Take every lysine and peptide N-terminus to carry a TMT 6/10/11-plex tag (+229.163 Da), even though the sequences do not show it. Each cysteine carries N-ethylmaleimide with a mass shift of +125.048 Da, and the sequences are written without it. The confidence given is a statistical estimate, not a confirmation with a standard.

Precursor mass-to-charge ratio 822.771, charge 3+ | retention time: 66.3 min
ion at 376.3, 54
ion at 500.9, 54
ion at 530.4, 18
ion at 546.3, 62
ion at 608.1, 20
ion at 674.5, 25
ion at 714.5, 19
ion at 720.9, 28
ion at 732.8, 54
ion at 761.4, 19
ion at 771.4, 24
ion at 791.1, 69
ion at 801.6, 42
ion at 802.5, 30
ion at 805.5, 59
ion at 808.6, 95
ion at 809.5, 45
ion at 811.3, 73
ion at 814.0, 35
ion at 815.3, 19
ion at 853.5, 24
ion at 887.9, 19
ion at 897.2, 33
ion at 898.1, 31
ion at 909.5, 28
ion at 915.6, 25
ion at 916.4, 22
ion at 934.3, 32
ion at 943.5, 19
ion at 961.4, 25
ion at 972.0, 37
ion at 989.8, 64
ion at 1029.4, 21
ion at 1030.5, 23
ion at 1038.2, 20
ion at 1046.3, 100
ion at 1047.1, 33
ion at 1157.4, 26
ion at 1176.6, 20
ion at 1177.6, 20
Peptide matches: {"EQNLTTLFNDGENSQGLK": "99%"}
Modifications: only the fixed ones
Chemical formula: C100[13C]8H174N26[15N]2O37
From protein: Erythroid differentiation-related factor 1 (Edrf1, Q6GQV7)
Protein's organism: Mus musculus
Stretches of unproven order: E1-L4, T6-L7, F8-N13
Peak labels: 376.3 -> y1; 546.3 -> y3; 674.5 -> y4; 714.5 -> b4; 761.4 -> y5; 815.3 -> b5; 853.5 -> b13²⁺; 887.9 -> b14-H2O²⁺; 897.2 -> b14²⁺; 961.4 -> b15²⁺; 989.8 -> b16²⁺; 1029.4 -> b7; 1046.3 -> b17²⁺; 1176.6 -> y9 or b8

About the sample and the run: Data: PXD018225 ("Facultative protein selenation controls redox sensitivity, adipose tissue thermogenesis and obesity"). Origin (species): Mus musculus. Proteins were digested with trypsin. For these measurements the instrument was LTQ Orbitrap Velos and fragmentation was done by CID. Low-resolution MS/MS; allow 0.5 m/z on fragment masses.